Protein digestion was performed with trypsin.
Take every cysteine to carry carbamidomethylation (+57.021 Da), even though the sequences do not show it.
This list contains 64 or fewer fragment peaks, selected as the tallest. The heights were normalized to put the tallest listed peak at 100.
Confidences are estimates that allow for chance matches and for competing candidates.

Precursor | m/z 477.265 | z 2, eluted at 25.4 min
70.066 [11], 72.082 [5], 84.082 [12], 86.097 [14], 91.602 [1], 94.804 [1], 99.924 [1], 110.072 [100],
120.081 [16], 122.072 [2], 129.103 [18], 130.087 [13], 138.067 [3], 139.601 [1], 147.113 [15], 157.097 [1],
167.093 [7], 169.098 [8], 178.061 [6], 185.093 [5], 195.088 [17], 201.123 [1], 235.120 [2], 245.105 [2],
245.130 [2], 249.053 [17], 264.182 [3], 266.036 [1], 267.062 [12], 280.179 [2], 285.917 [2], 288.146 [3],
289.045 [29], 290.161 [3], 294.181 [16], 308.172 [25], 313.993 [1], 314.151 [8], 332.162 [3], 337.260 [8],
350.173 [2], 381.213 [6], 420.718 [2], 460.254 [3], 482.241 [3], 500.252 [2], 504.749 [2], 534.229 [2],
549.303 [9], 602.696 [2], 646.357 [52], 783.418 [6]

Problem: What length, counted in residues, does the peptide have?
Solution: 9 amino acid residues.

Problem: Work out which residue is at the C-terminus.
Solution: Lysine, i.e. K.

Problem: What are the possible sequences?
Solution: IGHPAPSFK (prob. 99%)

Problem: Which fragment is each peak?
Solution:
| m/z | ion |
|---|---|
| 110.072 | H immonium |
| 646.357 | y6 |
| 308.172 | b3 |
| 129.103 | y1-H2O |
| 195.088 | int GH |
| 120.081 | F immonium |
| 294.181 | y2 |
| 147.113 | y1 |
| 86.097 | L/I immonium |
| 130.087 | y1-NH3 |
| 84.082 | K-NH3 immonium |
| 70.066 | P immonium |
| 549.303 | y5 |
| 314.151 | int PSF-H2O |
| 169.098 | int PA |
| 167.093 | int GH-CO |
| 783.418 | y7 |
| 381.213 | y3 |
| 185.093 | int PS |
| 290.161 | b3-H2O |
| 332.162 | int PSF |
| 460.254 | y4-H2O |
| 500.252 | int PAPSF |
| 280.179 | a3 |
| 235.120 | int HP |
| 420.718 | y8++ |
| 157.097 | int PS-CO |

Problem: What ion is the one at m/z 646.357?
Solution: Ion: y6. m/z: 646.357. Corresponds to the last 6 residues (PAPSFK), charge 1+.

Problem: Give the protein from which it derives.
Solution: Peroxiredoxin-1 (Prdx1, Q63716), residues 8 to 16 (other genes whose proteins hold it: 1).